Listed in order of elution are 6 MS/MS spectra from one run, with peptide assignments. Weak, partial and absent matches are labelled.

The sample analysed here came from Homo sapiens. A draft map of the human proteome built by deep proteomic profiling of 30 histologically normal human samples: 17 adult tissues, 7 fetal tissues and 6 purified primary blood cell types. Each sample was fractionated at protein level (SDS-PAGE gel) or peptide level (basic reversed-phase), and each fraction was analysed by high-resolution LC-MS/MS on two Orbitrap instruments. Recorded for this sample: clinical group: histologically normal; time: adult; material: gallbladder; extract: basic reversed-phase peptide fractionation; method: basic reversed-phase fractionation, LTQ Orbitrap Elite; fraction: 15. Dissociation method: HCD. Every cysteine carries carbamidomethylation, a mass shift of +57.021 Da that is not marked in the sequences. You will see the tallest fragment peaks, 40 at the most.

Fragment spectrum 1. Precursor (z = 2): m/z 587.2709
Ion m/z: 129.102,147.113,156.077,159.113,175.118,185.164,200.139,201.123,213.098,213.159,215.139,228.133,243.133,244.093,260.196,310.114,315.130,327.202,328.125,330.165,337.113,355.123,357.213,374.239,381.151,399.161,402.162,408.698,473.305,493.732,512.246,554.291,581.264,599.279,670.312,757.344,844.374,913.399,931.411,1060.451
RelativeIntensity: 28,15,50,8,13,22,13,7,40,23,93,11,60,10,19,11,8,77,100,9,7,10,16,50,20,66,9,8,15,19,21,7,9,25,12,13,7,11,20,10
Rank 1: IESSSASLAN[+0.9840]GH, probability 99%
Residues whose order the peaks leave open: none
Labelled peaks: 156.077 y1; 201.123 internal-SL; 213.098 y2; 215.139 a2; 243.133 b2; 244.093 internal-AN[+0.9840]G; 310.114 y3-H2O; 328.125 y3; 330.165 b3; 381.151 y4-H2O; 399.161 y4; 512.246 y5; 581.264 y6-H2O; 599.279 y6; 670.312 y7; 757.344 y8; 844.374 y9; 913.399 y10-H2O; 931.411 y10; 1060.451 y11

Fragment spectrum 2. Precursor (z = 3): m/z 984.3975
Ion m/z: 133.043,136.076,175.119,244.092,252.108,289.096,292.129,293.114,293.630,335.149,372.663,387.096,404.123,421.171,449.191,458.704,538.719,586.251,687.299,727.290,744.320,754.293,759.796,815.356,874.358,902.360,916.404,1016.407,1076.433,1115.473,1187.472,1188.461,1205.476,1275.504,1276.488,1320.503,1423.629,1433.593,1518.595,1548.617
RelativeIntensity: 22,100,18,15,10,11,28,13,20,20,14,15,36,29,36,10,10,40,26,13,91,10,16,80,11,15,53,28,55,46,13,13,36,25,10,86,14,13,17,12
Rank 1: AGYEQSEHNVCQDIDECTAGTHNCR, probability 99%
Residues whose order the peaks leave open: A1-Y3, Q5-H8
Labelled peaks: 133.043 Imm-C(cam); 136.076 Imm-Y; 175.119 y1; 244.092 internal-QD; 252.108 internal-HN; 289.096 internal-CQ; 292.129 b3; 293.114 internal-YE; 293.630 y4^2; 335.149 y2; 372.663 y6^2; 404.123 internal-CQD; 421.171 b4; 449.191 y3; 458.704 y8^2; 538.719 y9^2; 586.251 y4; 687.299 y5; 727.290 y6-NH3; 744.320 y6; 759.796 b13^2; 815.356 y7; 902.360 b8; 916.404 y8; 1016.407 b9; 1076.433 y9; 1115.473 b10; 1187.472 y10-H2O; 1188.461 y10-NH3; 1205.476 y10; 1275.504 b11; 1320.503 y11; 1433.593 y12; 1518.595 b13; 1548.617 y13

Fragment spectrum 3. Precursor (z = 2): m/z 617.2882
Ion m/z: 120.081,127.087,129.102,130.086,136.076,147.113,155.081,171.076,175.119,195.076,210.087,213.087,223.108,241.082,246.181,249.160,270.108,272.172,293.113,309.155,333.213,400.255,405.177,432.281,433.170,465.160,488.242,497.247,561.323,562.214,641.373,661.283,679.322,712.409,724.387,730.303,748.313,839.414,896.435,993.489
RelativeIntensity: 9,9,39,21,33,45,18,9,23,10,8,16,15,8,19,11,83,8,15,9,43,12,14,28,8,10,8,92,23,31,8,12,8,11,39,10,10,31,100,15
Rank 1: [-17.0265]-QEPGDYEVSVK, probability 99%
Residues whose order the peaks leave open: Q1-E2
Labelled peaks: 127.087 internal-PG-CO; 129.102 y1-H2O; 130.086 y1-NH3; 136.076 Imm-Y; 147.113 y1; 155.081 internal-PG; 213.087 a2; 241.082 b2; 246.181 y2; 270.108 internal-PGD; 293.113 internal-YE; 333.213 y3; 432.281 y4; 433.170 internal-PGDY; 465.160 internal-GDYE; 488.242 y9-H2O^2; 497.247 y9^2; 561.323 y5; 562.214 internal-PGDYE; 661.283 internal-PGDYEV; 724.387 y6; 839.414 y7; 896.435 y8; 993.489 y9

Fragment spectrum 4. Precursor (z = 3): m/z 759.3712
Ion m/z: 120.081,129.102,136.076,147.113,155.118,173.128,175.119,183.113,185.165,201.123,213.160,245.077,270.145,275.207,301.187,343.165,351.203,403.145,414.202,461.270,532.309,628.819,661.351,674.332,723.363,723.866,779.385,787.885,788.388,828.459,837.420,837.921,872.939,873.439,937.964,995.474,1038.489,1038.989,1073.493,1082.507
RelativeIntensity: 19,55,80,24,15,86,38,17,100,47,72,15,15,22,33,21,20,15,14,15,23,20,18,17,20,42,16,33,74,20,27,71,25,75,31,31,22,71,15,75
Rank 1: LSSDEAVEVEEVIEESRAER, probability 90%
Residues whose order the peaks leave open: L1-S2, S3-E5, V9-E19
Labelled peaks: 173.128 a2; 175.119 y1; 183.113 b2-H2O; 201.123 b2; 270.145 b3-H2O; 403.145 internal-SDEA; 723.363 y12^2; 787.885 y13^2; 837.420 y14^2; 872.939 y15^2; 1038.489 y18^2; 1073.493 y19-NH3^2

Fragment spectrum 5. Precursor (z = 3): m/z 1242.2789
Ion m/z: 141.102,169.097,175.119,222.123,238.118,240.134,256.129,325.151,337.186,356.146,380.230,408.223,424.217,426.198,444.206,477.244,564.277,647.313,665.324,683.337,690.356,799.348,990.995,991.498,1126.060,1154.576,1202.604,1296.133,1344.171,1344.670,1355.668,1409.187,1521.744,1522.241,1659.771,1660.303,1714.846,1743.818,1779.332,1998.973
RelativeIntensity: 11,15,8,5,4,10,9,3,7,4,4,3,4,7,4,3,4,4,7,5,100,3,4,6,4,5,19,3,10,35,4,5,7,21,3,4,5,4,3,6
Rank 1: APAPASSTPQEPWPGPTAPSPTSRPPWAVDPAFAER selected as M+1, probability 55%; or APAPASSTPQ[+0.9840]EPWPGPTAPSPTSRPPWAVDPAFAER, probability 35%
Deamidation and a 13C precursor both add about 1 Da.
Labelled peaks for the leading candidate: 141.102 a2; 169.097 b2; 175.119 y1; 222.123 b3-H2O; 238.118 internal-PAS-H2O; 240.134 b3; 256.129 internal-PAS; 337.186 b4; 380.230 a5; 408.223 b5; 424.217 internal-PAPAS; 444.206 internal-PASST; 477.244 b6-H2O; 564.277 b7-H2O; 665.324 b8-H2O; 683.337 b8; 690.356 y6; 990.995 y18^2; 991.498 y18^2 isotope; 1202.604 y23^2; 1344.171 y25^2; 1344.670 y25^2 isotope; 1355.668 y12; 1743.818 b18

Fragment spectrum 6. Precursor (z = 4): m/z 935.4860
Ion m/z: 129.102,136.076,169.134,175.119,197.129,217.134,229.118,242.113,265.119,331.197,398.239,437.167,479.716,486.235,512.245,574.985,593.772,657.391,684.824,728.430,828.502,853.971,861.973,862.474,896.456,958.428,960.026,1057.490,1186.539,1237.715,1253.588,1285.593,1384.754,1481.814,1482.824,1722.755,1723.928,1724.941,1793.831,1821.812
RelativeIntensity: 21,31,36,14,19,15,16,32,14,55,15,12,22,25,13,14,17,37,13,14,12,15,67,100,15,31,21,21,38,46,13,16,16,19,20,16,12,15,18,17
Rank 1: PREEGPYEVEVTYDGVPVPGSPFPLEAVAPTKPSK, probability 90%
Residues whose order the peaks leave open: P1-E4, G5-E8, T12-V16, P17-V18, P19-S21, P22-F23, P24-V28, P30-K32, P33-K35
Labelled peaks: 129.102 y1-H2O; 136.076 Imm-Y; 169.134 internal-VP-CO; 197.129 internal-VP; 229.118 internal-EV; 242.113 internal-PGS; 265.119 internal-TY; 331.197 y3; 398.239 internal-APTK; 437.167 internal-TYDG; 479.716 b8^2; 486.235 internal-PGSPF; 512.245 b4; 574.985 y17^3; 593.772 b10^2; 657.391 y6; 684.824 b12-H2O^2; 728.430 y7; 861.973 y17^2; 862.474 y17^2 isotope; 958.428 b8; 960.026 y19^2; 1057.490 b9; 1186.539 b10; 1237.715 y12; 1285.593 b11; 1481.814 y14; 1482.824 y14 isotope